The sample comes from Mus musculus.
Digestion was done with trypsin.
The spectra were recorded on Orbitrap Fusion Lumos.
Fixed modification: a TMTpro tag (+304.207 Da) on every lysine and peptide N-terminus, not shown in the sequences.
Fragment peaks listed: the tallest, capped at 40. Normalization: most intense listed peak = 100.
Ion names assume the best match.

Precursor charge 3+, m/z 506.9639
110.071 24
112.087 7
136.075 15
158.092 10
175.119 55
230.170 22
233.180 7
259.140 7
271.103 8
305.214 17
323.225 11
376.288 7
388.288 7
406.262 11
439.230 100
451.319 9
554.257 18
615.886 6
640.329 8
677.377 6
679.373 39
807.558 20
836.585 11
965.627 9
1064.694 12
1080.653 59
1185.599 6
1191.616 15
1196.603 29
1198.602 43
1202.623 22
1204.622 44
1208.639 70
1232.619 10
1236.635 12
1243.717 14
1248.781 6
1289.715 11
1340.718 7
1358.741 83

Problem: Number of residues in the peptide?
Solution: Peptide length = 7 residues.

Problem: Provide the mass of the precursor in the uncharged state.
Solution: 1517.870 Da, the result of (m/z minus 1.00728) times 3.

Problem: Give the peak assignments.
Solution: y1 +R at 175.119, y3 +YT at 439.230, y4 +D at 554.257, b2 +VK at 836.585, b3 +E at 965.627, b4 +D at 1080.653, b5 +Y at 1243.717, y1-NH3 at 158.092, y2-NH3 at 259.140, a1 at 376.288, int. KED at 677.377, imm R-NH3 at 112.087, imm Y at 136.075, cleaved tag at 305.214

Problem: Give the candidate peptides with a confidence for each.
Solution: VKEDYTR
Posterior probability: 99%

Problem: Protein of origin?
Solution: Polypeptide N-acetylgalactosaminyltransferase 14 (Galnt14, Q8BVG5), residues 216 to 222.

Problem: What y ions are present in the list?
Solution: y1, y3 and y4.

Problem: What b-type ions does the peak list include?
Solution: b2, b3, b4 and b5.